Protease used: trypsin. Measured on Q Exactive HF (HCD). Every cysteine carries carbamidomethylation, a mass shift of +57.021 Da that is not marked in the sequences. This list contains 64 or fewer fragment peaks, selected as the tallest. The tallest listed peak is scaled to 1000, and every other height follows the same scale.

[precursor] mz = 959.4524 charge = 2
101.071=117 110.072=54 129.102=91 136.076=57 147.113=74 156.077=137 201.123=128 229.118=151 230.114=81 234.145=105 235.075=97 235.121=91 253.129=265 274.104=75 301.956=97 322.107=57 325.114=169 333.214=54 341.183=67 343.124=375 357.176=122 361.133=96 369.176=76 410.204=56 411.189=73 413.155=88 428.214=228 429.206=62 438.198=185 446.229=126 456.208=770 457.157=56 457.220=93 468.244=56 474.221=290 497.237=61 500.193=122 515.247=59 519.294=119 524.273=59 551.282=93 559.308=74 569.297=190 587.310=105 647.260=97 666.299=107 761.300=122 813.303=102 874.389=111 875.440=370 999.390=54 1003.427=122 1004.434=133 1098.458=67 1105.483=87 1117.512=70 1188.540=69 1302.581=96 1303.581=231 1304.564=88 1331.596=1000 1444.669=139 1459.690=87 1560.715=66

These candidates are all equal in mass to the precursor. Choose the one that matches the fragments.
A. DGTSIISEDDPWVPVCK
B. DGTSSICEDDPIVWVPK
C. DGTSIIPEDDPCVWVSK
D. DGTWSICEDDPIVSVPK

C, sequence DGTSIIPEDDPCVWVSK.

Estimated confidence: firm, 99%
Peak labels:
| m/z | ion |
|---|---|
| 129.102 | y1-H2O |
| 147.113 | y1 |
| 201.123 | internal SI |
| 234.145 | y2 |
| 274.104 | b3 |
| 333.214 | y3 |
| 343.124 | b4-H2O |
| 361.133 | b4 |
| 446.229 | a5 |
| 456.208 | b5-H2O |
| 457.157 | internal PEDD |
| 474.221 | b5 |
| 519.294 | y4 |
| 559.308 | a6 |
| 569.297 | b6-H2O |
| 587.310 | b6 |
| 666.299 | y11²⁺ |
| 875.440 | y7 |
| 1331.596 | y11 |
| 1444.669 | y12 |